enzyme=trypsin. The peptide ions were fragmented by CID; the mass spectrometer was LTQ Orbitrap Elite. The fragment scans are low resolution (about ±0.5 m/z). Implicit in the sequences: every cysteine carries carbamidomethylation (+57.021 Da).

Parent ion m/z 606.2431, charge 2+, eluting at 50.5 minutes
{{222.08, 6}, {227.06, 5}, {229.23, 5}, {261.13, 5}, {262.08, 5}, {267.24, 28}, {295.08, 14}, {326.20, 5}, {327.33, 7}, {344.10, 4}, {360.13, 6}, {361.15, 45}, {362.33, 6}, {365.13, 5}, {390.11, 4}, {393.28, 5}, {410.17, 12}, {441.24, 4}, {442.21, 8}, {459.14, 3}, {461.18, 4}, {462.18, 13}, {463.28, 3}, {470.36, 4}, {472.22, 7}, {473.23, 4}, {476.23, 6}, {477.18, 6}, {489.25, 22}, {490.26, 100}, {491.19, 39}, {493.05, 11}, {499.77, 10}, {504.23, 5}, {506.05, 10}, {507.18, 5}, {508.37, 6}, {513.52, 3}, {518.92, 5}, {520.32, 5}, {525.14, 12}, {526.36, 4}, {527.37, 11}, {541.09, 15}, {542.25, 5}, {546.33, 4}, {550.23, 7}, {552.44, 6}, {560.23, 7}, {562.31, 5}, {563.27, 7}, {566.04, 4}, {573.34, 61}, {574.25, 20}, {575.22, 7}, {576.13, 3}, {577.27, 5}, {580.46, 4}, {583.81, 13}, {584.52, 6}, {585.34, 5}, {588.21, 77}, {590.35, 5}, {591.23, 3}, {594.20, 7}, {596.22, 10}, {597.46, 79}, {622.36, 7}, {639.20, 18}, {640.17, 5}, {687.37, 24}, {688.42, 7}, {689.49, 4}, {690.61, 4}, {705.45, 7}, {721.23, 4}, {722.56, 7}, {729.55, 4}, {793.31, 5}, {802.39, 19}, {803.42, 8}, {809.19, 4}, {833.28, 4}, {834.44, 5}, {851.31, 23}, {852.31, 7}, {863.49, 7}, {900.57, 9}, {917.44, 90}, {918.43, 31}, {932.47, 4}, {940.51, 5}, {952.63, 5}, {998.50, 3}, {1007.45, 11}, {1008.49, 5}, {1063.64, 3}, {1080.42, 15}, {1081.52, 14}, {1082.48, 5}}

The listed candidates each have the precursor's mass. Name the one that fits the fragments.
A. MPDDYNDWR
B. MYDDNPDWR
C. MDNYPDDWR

Chosen: B (MYDDNPDWR). Matched b and y ions stand at 10 for A, 15 for B and 7 for C.

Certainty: 99%
Annotated peaks:
267.24 a2
295.08 b2
361.15 y2
362.33 y2+i
410.17 b3
476.23 y3
525.14 b4
573.34 y4
574.25 y4+i
597.46 precursor-H2O^2
639.20 b5
640.17 b5+i
687.37 y5
688.42 y5+i
802.39 y6
803.42 y6+i
833.28 b7-H2O
851.31 b7
852.31 b7+i
917.44 y7
918.43 y7+i
1080.42 y8